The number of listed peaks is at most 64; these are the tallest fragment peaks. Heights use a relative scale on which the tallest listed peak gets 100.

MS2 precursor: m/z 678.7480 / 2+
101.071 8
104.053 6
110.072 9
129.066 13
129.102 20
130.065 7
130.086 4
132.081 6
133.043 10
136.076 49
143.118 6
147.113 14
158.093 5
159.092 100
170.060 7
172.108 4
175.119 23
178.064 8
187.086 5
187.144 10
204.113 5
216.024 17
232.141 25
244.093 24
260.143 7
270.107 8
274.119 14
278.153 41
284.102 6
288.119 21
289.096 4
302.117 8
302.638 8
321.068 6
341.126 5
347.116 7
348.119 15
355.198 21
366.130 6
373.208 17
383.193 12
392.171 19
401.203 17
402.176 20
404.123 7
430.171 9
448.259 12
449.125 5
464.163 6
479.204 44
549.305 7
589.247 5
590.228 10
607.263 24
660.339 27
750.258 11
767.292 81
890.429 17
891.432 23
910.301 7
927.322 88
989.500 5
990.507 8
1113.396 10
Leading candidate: AGDWC(+57.02)C(+57.02)QSC(+57.02)GR
Assignment confidence: 99%
Mods: carbamidomethylation on C5, carbamidomethylation on C6 and carbamidomethylation on C9; Elemental formula: C51H77N19O19S3; Precursor error: +0.7 ppm; Bond coverage: 9 of 10; From protein: RNA binding protein EWS (EmuJ_001020700, A0A068YD99); Protein positions: 368-378; Measured neutral mass: 1355.481 Da
Marked peaks:
159.092	imm W
927.322	y7
767.292	y6
479.204	y4
232.141	y2
607.263	y5
244.093	b3
175.119	y1
402.176	a4
392.171	y3
129.066	b2
133.043	imm C(cam)
1113.396	y8
430.171	b4
101.071	a2
910.301	y7-NH3
347.116	int. WC(+57.02)
321.068	int. C(+57.02)C(+57.02)
464.163	y7(2+)
449.125	int. C(+57.02)C(+57.02)Q
158.093	y1-NH3
589.247	y5-H2O
289.096	int. C(+57.02)Q

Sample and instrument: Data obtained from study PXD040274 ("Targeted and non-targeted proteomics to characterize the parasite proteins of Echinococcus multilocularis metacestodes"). The origin of the sample is Echinococcus multilocularis. Recorded for this sample: material: metacestode vesicle tissue; method: nanoLC C18, Q Exactive, data-dependent label-free. Proteins were digested with trypsin. The experiment used HCD for fragmentation.